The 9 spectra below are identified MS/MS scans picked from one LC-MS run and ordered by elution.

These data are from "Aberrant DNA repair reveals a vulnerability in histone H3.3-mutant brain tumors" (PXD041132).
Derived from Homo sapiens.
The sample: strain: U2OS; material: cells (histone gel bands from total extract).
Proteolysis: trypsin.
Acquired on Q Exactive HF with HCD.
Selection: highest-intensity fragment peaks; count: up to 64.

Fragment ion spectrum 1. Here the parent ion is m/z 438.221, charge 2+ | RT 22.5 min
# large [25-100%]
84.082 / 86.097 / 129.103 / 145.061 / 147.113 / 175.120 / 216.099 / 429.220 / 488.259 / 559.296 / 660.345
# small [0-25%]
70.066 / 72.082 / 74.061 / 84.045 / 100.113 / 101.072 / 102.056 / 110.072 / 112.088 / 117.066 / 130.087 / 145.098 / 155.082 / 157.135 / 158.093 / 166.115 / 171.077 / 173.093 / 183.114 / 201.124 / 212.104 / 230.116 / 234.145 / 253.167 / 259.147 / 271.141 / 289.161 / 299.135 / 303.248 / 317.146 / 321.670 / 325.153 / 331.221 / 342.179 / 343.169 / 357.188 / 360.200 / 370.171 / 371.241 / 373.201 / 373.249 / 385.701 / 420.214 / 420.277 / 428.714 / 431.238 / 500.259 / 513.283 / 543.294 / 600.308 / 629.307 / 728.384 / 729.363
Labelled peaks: y1 = 175.12; y3 = 289.16; y4 = 360.20; y5 = 431.24; y6 = 488.26; y7 = 559.30; y8 = 660.35; b2 = 145.06; b3 = 216.10; b4 = 317.15; y1-17 = 158.09; y8-18^2 = 321.67; y9-18^2 = 357.19; y10-18^2 = 385.70; b4-18 = 299.14; b5-18 = 370.17; a2 = 117.07; p-18^2 = 429.22; int AT-28 = 145.10; int AT-18 = 155.08; int AT = 173.09; int GAT-18 = 212.10; int GAT = 230.12; int AGAA = 271.14; Imm-T = 74.06; Imm-R-17 = 112.09
First choice: SGATAGAAGGR [99%]
Share of listed intensity explained: 54%; Precursor neutral mass: 874.427 Da

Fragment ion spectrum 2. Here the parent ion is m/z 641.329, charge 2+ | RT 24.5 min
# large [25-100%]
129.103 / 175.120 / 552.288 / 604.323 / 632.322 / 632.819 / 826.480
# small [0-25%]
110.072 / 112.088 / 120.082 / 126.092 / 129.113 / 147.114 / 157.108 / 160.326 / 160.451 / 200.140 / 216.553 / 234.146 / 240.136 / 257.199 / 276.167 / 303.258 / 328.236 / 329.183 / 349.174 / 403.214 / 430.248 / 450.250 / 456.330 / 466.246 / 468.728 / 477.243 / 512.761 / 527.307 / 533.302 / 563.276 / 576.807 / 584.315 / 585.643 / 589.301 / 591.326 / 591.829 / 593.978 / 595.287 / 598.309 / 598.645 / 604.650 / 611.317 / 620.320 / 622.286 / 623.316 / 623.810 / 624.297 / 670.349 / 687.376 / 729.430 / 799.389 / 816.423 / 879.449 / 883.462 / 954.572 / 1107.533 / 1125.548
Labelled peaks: y1 = 175.12; y3 = 403.21; y6 = 687.38; y7 = 816.42; y8^2 = 477.24; y9^2 = 512.76; y10^2 = 576.81; b3 = 329.18; b4 = 466.25; b5 = 595.29; b8 = 879.45; b10 = 1107.53; y1-18 = 157.11; y6-17 = 670.35; y7-17 = 799.39; y8-17^2 = 468.73; b2-18 = 240.14; p-18^2 = 632.32; p-17^2 = 632.82; Imm-H = 110.07; Imm-R-17 = 112.09; Imm-R = 129.11
First choice: EKAHEGARPMR [99%]
Share of listed intensity explained: 36%; Precursor neutral mass: 1280.643 Da

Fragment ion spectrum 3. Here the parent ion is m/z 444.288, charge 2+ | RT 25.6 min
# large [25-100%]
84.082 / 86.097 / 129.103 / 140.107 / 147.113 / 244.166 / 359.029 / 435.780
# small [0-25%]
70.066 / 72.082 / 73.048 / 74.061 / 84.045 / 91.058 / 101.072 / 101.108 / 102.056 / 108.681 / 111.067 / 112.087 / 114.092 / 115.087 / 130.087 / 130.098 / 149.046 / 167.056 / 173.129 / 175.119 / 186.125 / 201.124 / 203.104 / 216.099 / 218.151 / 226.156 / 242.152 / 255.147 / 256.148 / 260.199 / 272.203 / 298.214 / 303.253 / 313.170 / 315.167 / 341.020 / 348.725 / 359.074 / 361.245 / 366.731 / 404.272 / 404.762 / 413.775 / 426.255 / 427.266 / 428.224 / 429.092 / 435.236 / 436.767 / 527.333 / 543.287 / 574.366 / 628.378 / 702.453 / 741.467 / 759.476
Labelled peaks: y1 = 147.11; y2 = 260.20; y3 = 361.25; y5 = 574.37; y6 = 702.45; y7 = 759.48; b2 = 186.13; b5 = 527.33; b6 = 628.38; b7 = 741.47; y1-18 = 129.10; y1-17 = 130.09; a1 = 101.11; p-17^2 = 435.78; int NVT = 315.17; Imm-V = 72.08; Imm-T = 74.06; Imm-K-17 = 84.08; Imm-L/I = 86.10
First choice: KGKNVTLK [99%]
Share of listed intensity explained: 43%; Precursor neutral mass: 886.561 Da

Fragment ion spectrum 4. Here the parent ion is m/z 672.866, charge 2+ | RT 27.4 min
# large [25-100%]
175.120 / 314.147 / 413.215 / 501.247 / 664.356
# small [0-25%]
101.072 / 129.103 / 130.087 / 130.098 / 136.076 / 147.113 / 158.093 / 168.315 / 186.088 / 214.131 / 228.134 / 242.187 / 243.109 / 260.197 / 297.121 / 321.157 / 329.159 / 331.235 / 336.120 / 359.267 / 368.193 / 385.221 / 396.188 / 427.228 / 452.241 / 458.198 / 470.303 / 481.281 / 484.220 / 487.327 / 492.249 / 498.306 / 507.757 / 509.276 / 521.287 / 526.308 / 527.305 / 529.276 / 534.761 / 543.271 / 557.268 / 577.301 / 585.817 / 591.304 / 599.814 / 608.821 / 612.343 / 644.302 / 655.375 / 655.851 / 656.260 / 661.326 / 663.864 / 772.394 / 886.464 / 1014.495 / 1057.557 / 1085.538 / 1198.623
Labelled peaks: y1 = 147.11; y2 = 260.20; y3 = 331.24; b2 = 214.13; b3 = 329.16; b4 = 458.20; b5 = 557.27; b6 = 644.30; b7 = 772.39; b9 = 1014.50; b9^2 = 507.76; b10 = 1085.54; b10^2 = 543.27; b11 = 1198.62; b11^2 = 599.81; y1-18 = 129.10; y1-17 = 130.09; y2-18 = 242.19; b10-17^2 = 534.76; b11-17^2 = 591.30; a5 = 529.28; p-18^2 = 663.86; p-17^2 = 664.36; int NQA = 314.15; int NQAL = 427.23; Imm-Q = 101.07
First choice: GRDEVSKNQALK [99%]
Share of listed intensity explained: 42%; Precursor neutral mass: 1343.717 Da

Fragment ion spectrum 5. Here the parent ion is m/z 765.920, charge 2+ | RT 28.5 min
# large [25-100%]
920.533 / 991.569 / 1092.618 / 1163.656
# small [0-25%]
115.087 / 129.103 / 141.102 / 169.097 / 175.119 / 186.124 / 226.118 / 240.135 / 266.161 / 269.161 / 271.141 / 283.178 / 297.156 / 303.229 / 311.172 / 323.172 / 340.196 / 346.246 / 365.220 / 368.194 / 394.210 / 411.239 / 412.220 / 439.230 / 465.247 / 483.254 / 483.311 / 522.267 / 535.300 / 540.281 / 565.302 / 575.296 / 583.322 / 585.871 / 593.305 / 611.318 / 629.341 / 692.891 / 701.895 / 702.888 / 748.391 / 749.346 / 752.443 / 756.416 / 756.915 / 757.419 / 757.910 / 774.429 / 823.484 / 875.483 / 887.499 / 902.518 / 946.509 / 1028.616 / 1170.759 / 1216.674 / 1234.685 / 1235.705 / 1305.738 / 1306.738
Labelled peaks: y3 = 346.25; y4 = 483.31; y7 = 752.44; y8 = 823.48; y9 = 920.53; y10 = 991.57; y11 = 1092.62; y12 = 1163.66; y13 = 1234.69; y14 = 1305.74; y15^2 = 701.90; b3 = 226.12; b4 = 297.16; b5 = 368.19; b6 = 439.23; b7 = 540.28; b8 = 611.32; b14^2 = 593.31; y1-18 = 129.10; y9-18 = 902.52; y13-18 = 1216.67; y15-18^2 = 692.89; b7-18 = 522.27; a4 = 269.16; a5 = 340.20; a6 = 411.24; a8 = 583.32; p-18^2 = 756.92; p-17^2 = 757.42; int AP-28 = 141.10; int AP = 169.10; int APA = 240.14; int HK = 266.16; int APAA = 311.17; int PAAAT = 412.22; int PAAATA = 483.25; int PTAHK = 535.30; int PAPTAH = 575.30; y14+i = 1306.74
First choice: GAPAAATAPAPTAHKAK [99%]
Share of listed intensity explained: 80%; Precursor neutral mass: 1529.825 Da

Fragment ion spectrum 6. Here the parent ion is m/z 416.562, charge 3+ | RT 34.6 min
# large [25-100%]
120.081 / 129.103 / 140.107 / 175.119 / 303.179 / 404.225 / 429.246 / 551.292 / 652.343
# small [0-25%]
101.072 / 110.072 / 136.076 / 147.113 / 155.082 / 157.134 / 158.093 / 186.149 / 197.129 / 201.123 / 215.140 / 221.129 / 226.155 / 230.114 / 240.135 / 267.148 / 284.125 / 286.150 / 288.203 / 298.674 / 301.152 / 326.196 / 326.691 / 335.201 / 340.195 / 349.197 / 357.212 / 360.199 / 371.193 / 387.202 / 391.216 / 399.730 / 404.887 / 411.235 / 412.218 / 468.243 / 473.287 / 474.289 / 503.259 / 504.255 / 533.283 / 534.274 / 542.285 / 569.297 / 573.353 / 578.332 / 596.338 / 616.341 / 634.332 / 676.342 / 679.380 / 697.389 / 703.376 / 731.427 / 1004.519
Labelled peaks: y1 = 175.12; y2 = 303.18; y4 = 596.34; y4^2 = 298.67; y5 = 697.39; y5^2 = 349.20; b2 = 230.11; b3 = 301.15; b5 = 551.29; b6 = 652.34; y1-17 = 158.09; y2-17 = 286.15; y4-18 = 578.33; y5-18 = 679.38; y5-18^2 = 340.20; b3-17 = 284.13; b5-18 = 533.28; b5-17 = 534.27; b5-18^2 = 267.15; b6-18 = 634.33; a1 = 101.07; Imm-H = 110.07
First choice: QTAHLTRHQR [99%]
Share of listed intensity explained: 38%; Precursor neutral mass: 1246.664 Da

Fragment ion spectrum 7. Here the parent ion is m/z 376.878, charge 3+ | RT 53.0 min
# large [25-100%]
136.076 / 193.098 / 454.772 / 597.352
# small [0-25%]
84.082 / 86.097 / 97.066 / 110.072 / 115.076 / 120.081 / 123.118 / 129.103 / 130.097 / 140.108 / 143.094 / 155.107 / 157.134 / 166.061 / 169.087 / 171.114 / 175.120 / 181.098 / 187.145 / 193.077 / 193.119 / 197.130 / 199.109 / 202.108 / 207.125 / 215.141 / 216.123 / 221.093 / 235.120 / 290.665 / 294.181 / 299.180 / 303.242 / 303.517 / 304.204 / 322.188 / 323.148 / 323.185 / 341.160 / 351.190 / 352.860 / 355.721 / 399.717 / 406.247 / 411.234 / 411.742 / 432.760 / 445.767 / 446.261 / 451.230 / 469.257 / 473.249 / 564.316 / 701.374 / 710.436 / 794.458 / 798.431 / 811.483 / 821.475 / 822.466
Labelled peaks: y1 = 175.12; y2 = 322.19; y3 = 469.26; y4 = 597.35; y4^2 = 299.18; y5 = 710.44; y5^2 = 355.72; y6 = 811.48; y6^2 = 406.25; y7^2 = 454.77; y7^3 = 303.52; b2 = 221.09; y4-17^2 = 290.67; y6-17 = 794.46; y7-18^2 = 445.77; y7-17^2 = 446.26; a2 = 193.10; int PT-28 = 171.11; int PT-18 = 181.10; int TI-28 = 187.15; int TI-18 = 197.13; int PT = 199.11; int TI = 215.14; Imm-K-17 = 84.08; Imm-L/I = 86.10; Imm-F = 120.08; Imm-Y = 136.08
First choice: GYPTIKFFR [99%]
Share of listed intensity explained: 68%; Precursor neutral mass: 1127.612 Da

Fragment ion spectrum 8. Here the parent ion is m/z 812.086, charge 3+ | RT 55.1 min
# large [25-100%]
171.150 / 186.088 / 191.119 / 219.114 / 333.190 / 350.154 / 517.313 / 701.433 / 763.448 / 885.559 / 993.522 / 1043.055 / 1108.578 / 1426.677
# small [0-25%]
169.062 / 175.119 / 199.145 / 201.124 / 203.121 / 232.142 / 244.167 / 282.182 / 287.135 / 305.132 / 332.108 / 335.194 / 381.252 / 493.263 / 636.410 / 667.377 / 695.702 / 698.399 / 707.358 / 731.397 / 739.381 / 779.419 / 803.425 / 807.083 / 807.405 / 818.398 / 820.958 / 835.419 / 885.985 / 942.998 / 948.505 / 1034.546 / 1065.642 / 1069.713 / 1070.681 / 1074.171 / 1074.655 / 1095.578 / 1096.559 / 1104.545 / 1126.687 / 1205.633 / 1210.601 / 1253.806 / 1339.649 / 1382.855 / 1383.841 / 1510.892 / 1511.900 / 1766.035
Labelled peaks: y1 = 175.12; y12^2 = 763.45; y13^2 = 820.96; y15^2 = 943.00; y16^2 = 993.52; y17^2 = 1043.06; y17^3 = 695.70; y18^2 = 1108.58; y18^3 = 739.38; b2 = 219.11; b3 = 350.15; y11-17^2 = 698.40; y17-17^2 = 1034.55; a2 = 191.12
First choice: AFMVTDEDIRKQEELVQQVR [90%]
Share of listed intensity explained: 38%; Precursor neutral mass: 2433.236 Da

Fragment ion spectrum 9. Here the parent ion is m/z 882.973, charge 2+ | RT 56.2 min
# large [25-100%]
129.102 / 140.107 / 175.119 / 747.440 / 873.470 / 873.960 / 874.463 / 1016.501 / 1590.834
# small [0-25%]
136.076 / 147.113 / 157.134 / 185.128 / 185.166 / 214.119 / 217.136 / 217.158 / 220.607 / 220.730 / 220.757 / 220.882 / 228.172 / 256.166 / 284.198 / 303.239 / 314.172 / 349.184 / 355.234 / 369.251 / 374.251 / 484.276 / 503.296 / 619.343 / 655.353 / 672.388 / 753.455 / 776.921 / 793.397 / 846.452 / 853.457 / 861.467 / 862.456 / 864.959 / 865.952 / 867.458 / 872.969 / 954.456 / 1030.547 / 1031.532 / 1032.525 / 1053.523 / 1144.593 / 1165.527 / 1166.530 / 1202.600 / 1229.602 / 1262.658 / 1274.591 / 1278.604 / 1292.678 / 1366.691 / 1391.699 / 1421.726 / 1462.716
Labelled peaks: y1 = 175.12; y3 = 374.25; y4 = 503.30; y10^2 = 655.35; b3 = 214.12; b11 = 1262.66; b12 = 1391.70; b13 = 1462.72; b14 = 1590.83; y8-18 = 1031.53; y8-17 = 1032.53; y10-17 = 1292.68; y11-17 = 1421.73; p-18^2 = 873.96; p-17^2 = 874.46; int AAL = 256.17; int ALE = 314.17
First choice: AAALEFLNRFEEAKR [90%]
Share of listed intensity explained: 41%; Precursor neutral mass: 1763.931 Da